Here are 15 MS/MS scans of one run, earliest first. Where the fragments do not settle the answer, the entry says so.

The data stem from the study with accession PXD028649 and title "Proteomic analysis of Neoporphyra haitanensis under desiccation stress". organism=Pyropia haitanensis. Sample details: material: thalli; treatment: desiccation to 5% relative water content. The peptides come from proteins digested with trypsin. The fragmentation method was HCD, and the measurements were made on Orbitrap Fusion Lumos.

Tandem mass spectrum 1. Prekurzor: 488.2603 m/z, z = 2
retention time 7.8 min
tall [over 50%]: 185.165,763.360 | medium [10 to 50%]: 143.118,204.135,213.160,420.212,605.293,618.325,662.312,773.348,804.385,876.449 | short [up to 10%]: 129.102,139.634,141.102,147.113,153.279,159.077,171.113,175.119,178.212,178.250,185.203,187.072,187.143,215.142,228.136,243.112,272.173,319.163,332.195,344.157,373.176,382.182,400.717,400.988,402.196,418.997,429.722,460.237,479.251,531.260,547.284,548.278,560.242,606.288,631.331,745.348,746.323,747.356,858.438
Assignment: unidentified

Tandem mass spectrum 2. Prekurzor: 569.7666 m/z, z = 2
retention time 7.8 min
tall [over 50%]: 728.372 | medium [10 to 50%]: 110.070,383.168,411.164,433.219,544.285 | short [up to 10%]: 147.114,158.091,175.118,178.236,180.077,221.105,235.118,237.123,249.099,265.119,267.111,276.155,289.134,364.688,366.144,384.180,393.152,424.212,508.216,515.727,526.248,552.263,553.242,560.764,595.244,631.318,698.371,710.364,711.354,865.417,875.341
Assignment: SGEHPSPGGSAR
Confidence: 99%
Alternatives: -
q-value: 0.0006; Peptide ends: one end was not made by the enzyme
Fragment assignments:
mz,ion
728.372,y8
411.164,b4
383.168,a4
110.070,imm. H
544.285,y6
433.219,y9^2
631.318,y7
175.118,y1
526.248,y11^2
560.764,prec-H2O^2
267.111,internal EH
424.212,y9-H2O^2
710.364,y8-H2O
235.118,internal HP
393.152,b4-H2O
364.688,y8^2
595.244,b6
249.099,internal EH-H2O
508.216,b5
865.417,y9
158.091,y1-NH3

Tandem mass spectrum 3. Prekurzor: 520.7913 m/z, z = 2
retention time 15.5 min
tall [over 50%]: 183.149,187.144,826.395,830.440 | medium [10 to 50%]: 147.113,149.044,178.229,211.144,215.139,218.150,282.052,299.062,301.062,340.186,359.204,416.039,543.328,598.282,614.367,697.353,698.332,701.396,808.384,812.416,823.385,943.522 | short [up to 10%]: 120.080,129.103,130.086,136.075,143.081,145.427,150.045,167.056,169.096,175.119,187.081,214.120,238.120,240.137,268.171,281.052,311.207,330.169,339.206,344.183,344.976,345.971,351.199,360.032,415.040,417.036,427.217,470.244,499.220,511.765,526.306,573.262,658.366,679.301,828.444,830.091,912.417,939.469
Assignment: PLESAPGTIR
Confidence: 99%
Alternatives: -
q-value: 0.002
Fragment assignments:
mz,ion
830.440,y8
183.149,a2
701.396,y7
543.328,y5
943.522,y9
211.144,b2
340.186,b3
614.367,y6
812.416,y8-H2O
526.306,y5-NH3
175.119,y1
351.199,y7^2
427.217,b4
330.169,internal LES

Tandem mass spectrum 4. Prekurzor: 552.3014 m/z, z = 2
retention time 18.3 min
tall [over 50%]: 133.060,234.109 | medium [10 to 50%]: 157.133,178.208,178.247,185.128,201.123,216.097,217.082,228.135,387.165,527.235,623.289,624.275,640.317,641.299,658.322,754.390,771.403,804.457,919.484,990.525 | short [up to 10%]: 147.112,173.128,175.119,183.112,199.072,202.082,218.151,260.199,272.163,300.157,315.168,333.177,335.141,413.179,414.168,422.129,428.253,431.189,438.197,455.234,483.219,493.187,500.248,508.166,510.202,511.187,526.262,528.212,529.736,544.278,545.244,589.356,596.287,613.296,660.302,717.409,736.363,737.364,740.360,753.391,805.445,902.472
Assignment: no confident match

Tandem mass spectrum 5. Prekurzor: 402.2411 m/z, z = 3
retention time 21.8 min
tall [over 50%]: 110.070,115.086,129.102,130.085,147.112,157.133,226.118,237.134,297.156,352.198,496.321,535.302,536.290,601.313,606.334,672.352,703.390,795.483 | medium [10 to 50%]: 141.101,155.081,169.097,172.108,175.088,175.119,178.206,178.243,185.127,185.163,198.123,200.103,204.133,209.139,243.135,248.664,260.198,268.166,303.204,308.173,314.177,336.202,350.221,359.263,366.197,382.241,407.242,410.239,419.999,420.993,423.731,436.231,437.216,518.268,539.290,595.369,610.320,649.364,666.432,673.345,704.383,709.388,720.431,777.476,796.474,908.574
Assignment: PQAIEAVHVIK
Confidence: 99%
Alternatives: -
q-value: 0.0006
Fragment assignments:
mz,ion
110.070,imm. H
147.112,y1
226.118,b2
297.156,b3
795.483,y7
130.085,y1-NH3
496.321,y4
129.102,y1-H2O
410.239,b4
709.388,b7
260.198,y2
248.664,y4^2
437.216,internal EAVH
308.173,internal AVH
423.731,b8^2
666.432,y6
407.242,internal AVHV
198.123,a2
539.290,b5
350.221,internal HVI
777.476,y7-H2O
359.263,y3
908.574,y8
610.320,b6
336.202,internal VHV

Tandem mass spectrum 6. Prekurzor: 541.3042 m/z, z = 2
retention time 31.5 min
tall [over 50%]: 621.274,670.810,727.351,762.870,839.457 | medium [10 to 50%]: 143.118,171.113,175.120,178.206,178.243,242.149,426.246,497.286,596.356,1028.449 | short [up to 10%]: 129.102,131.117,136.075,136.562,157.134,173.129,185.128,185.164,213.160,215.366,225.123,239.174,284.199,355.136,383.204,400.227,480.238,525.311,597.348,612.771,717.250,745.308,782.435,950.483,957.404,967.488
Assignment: LQGWAVGPPR with an M+1 precursor
Confidence: 99%
Alternatives: -
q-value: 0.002
Fragment assignments:
mz,ion
839.457,y8
426.246,y4
596.356,y6
175.120,y1
242.149,b2
525.311,y5
950.483,y9-NH3
782.435,y7
383.204,y7-NH3^2
225.123,b2-NH3

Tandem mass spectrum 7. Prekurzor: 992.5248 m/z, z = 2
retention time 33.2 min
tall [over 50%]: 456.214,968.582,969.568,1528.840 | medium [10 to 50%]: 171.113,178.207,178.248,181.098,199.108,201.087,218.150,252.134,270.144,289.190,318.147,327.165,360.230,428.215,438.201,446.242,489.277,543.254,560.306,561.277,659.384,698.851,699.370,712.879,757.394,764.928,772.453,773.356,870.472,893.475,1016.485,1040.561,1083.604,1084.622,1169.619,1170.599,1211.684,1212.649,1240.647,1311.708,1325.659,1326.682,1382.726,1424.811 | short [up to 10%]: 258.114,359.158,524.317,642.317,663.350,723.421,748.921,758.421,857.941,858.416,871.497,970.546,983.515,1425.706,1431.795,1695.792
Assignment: PTAGEPGYKDPVLVAEAAAK
Confidence: 99%
Alternatives: -
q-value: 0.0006
Fragment assignments:
mz,ion
1528.840,y15
968.582,y10
456.214,b5
764.928,y15^2
428.215,a5
289.190,y3
1211.684,y12
1083.604,y11
1016.485,b10
560.306,y6
218.150,y2
360.230,y4
199.108,b2
446.242,internal PGYK
773.356,b8
893.475,y18^2
659.384,y7
712.879,b14^2
171.113,a2
327.165,b4
181.098,b2-H2O
252.134,b3-H2O
438.201,b5-H2O
318.147,internal PGY
1325.659,b13
772.453,y8
270.144,b3
201.087,internal AE
359.158,internal TAGE
1431.795,y14
857.941,y17^2
983.515,prec-H2O^2
663.350,b13^2

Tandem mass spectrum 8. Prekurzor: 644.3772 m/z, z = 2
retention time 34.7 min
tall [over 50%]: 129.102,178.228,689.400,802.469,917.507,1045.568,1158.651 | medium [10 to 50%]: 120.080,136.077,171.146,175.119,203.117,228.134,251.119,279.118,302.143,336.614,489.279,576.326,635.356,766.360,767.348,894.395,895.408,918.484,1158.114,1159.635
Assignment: KLQDLLSSVQR with an M+1 precursor
Confidence: 99%
Alternatives: -
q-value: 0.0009
Fragment assignments:
mz,ion
1158.651,y10
1045.568,y9
917.507,y8
689.400,y6
175.119,y1
635.356,prec-NH3^2
489.279,y4
228.134,internal VQ

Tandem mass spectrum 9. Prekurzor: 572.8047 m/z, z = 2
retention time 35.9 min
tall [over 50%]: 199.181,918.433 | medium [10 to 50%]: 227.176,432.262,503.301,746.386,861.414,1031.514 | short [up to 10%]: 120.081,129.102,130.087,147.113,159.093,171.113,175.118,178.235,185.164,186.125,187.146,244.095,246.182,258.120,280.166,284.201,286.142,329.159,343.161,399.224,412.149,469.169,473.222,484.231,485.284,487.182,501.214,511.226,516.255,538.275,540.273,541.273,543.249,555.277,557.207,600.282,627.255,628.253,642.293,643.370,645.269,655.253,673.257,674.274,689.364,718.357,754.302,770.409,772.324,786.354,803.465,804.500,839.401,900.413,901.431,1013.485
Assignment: LLGDGN[+0.9840]AAWVK
Confidence: 95%
Alternatives: -
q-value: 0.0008
Fragment assignments:
mz,ion
918.433,y9
199.181,a2
746.386,y7
227.176,b2
1031.514,y10
432.262,y3
861.414,y8
503.301,y4
147.113,y1
246.182,y2
689.364,y6
900.413,y9-H2O
286.142,internal LGD
485.284,y4-H2O
329.159,internal AAW
171.113,internal LG
130.087,y1-NH3
343.161,internal LGDG
399.224,b4
284.201,b3
159.093,imm. W
129.102,y1-H2O
244.095,internal GN[+0.9840]A

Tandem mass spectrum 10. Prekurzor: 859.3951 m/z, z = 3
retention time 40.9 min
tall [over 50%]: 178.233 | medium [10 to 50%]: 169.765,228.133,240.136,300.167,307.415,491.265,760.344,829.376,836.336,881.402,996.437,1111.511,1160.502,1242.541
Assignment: KQVEAIDYEEEFVDVGPDSQEK, carrying a sodium ion in place of a proton (+21.982 Da) at an undetermined site
Confidence: 40%
Alternatives: something unlisted (prob. 60%)
Fragment assignments:
mz,ion
760.344,y7
996.437,y9
240.136,b2-NH3
1242.541,y11
1160.502,y20^2

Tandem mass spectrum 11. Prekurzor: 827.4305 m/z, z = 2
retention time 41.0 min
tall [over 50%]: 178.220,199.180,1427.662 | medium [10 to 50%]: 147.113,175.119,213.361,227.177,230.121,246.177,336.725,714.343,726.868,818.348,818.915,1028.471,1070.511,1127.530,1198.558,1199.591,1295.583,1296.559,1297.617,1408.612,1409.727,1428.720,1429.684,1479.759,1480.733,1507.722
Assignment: IITQAVTDMQGDLVK, carrying a sodium ion in place of a proton (+21.982 Da) at an undetermined site
Confidence: 90%
Alternatives: -
Fragment assignments:
mz,ion
199.180,a2
1427.662,y13
1295.583,b12
1198.558,y11
818.915,prec-NH3^2
147.113,y1
714.343,y13^2
1127.530,y10
1507.722,b14
1028.471,y9
227.177,b2
246.177,y2

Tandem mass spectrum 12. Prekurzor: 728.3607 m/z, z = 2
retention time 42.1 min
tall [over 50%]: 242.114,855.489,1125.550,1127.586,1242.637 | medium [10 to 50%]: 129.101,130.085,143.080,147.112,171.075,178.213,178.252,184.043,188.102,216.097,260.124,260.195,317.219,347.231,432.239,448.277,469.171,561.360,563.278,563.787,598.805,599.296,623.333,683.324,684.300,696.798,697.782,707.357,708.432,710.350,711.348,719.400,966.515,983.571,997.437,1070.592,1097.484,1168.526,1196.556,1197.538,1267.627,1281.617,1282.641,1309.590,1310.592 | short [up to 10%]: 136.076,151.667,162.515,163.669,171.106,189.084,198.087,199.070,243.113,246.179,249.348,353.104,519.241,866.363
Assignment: STAAPFEEAAQALK and a sodium ion in place of a proton (+21.982 Da), position not fixed by the fragments
Confidence: 40%
Alternatives: something unlisted (prob. 60%)
Fragment assignments:
mz,ion
1125.550,y10
242.114,b3-H2O
147.112,y1
171.075,b2-H2O
260.124,b3
997.437,b10
563.278,y10^2
129.101,y1-H2O
130.085,y1-NH3
260.195,y2
598.805,y11^2
1310.592,b13 13C
1267.627,y12
1309.590,b13
189.084,b2

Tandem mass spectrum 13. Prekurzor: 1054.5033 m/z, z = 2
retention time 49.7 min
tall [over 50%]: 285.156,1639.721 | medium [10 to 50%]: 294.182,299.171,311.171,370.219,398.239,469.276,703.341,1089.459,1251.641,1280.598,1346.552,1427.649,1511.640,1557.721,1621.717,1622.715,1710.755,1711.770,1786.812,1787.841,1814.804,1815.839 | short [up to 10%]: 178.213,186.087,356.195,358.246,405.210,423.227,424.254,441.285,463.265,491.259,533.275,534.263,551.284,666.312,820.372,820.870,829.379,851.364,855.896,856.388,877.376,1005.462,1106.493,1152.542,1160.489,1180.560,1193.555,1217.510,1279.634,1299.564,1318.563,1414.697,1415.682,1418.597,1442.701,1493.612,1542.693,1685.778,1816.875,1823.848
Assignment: unknown

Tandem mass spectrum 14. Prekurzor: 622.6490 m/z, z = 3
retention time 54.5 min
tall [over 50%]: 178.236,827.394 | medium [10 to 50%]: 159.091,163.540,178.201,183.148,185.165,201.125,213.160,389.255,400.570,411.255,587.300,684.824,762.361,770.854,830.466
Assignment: no confident match

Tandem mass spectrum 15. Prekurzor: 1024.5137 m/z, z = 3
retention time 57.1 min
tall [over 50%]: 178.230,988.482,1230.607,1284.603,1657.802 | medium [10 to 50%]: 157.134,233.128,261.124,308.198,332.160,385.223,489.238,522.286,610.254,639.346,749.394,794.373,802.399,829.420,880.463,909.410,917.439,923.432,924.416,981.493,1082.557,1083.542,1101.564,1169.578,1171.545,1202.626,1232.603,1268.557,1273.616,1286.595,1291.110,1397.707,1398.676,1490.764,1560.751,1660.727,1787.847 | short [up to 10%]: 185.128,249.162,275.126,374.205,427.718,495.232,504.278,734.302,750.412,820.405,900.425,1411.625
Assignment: ALPPLPYAYDALEPYIDSTTMNIHHTK
Confidence: 99%
Alternatives: -
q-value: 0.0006; Peptide ends: one end was not made by the enzyme
Fragment assignments:
mz,ion
1657.802,y14
1284.603,y11
308.198,internal LPP
1101.564,b10
1169.578,y10
1397.707,y12
522.286,y4
981.493,y8
829.420,y14^2
489.238,internal PYID
749.394,y6
610.254,internal PYAYD
1560.751,y13
385.223,y3
332.160,internal PYA
1082.557,y9
1083.542,b10-H2O
157.134,a2
880.463,y7
820.405,y14-H2O^2
185.128,b2